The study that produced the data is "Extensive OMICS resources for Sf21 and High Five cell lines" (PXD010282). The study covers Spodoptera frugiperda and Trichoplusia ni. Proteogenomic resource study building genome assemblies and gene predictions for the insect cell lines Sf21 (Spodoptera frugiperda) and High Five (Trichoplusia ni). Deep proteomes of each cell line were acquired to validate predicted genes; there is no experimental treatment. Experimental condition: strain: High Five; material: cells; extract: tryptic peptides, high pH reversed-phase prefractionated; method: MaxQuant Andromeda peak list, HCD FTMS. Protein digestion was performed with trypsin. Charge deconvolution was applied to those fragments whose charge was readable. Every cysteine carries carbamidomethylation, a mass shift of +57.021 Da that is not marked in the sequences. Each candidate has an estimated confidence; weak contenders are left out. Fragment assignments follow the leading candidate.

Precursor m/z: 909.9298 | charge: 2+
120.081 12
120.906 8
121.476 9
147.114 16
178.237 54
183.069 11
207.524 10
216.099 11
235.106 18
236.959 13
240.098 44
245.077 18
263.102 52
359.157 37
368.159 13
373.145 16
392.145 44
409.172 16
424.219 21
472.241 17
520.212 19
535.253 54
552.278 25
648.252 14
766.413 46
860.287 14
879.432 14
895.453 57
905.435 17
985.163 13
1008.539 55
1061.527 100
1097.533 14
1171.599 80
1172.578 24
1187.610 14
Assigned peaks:
Imm-F: 120.081
y1: 147.114
a2: 235.106
internal-DE: 245.077
b2: 263.102
b3: 392.145
y3: 424.219
internal-ETIQ: 472.241
b4: 520.212
y4-NH3: 535.253
y4: 552.278
b5: 648.252
y6: 766.413
y7: 895.453
y8: 1008.539
y9: 1171.599
Putative peptide: FDEQQYLETIQNYK
Confidence: almost certain, 99%
Chemical formula: C82H119N19O28 | Monoisotopic mass: 1817.8472 Da | Observed mass: 1817.845 Da